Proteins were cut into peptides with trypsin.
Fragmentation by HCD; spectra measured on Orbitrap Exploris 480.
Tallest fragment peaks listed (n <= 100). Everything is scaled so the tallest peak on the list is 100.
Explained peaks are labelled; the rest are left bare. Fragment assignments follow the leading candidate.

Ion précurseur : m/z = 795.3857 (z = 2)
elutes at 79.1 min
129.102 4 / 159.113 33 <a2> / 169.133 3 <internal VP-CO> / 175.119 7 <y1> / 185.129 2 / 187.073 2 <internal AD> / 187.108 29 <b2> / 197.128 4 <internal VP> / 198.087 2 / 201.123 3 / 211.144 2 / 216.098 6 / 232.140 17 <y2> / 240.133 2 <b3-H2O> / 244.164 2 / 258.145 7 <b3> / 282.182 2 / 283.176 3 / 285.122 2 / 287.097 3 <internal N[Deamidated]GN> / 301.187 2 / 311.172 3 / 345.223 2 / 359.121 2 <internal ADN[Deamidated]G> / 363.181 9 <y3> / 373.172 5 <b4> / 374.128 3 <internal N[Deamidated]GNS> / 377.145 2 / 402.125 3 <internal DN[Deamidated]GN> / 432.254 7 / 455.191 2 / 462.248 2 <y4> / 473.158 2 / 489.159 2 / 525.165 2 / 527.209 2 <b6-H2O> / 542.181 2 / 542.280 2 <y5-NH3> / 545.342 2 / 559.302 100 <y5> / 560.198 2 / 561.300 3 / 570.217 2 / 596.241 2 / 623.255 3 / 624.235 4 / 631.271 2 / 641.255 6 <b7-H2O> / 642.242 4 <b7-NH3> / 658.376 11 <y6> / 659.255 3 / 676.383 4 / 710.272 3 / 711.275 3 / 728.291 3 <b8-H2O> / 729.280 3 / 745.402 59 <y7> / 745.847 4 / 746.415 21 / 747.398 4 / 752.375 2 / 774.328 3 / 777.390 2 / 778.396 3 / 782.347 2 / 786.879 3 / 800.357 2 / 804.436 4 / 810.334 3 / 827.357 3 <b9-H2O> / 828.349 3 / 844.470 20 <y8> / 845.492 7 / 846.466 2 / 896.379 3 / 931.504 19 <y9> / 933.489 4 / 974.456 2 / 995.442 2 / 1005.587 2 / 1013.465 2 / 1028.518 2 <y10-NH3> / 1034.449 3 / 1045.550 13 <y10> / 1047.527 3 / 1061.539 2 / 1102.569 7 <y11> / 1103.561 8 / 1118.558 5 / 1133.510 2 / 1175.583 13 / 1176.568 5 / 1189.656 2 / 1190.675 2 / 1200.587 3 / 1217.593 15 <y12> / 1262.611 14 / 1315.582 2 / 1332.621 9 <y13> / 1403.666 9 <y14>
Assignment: SVADN[Deamidated]GNSVSVPVMGR
Assignment confidence: 0.98
Modifications: deamidation on N5 | Elemental formula: C64H108N20O25S | Mass error: +3.3 ppm | Matched intensity: 64% | Bond coverage: 14 of 15 | From protein: LexA repressor (lexA, Q1MH39) | Organism: Rhizobium johnstonii | Precursor neutral mass: 1588.757 Da | Order not fixed by the main ion series: S1-V2